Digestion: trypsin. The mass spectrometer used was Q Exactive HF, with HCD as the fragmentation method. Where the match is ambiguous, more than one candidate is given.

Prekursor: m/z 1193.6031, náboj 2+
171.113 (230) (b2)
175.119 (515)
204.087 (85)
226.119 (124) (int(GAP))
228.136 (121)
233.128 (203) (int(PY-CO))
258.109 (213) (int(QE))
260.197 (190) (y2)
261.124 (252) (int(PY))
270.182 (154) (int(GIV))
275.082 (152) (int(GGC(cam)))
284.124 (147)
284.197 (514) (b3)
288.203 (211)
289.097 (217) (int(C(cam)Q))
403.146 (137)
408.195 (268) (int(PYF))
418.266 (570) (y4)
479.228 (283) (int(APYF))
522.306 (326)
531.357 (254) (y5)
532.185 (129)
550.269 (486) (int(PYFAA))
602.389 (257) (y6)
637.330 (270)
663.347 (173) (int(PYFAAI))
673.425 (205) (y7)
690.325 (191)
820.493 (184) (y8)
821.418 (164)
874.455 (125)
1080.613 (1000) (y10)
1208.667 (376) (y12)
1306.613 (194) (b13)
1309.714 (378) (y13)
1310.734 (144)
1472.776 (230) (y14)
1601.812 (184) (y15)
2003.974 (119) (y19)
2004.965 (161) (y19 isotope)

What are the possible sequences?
{"IGIVGGC(cam)QEYTGAPYFAAISALK": "99%"}

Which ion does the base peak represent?
The identity of the m/z 1080.613 peak is y10: the last 10 residues (PYFAAISALK), charge 1+.

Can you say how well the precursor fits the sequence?
The mass error is -5.1 ppm, as the calculated m/z is 1193.6092.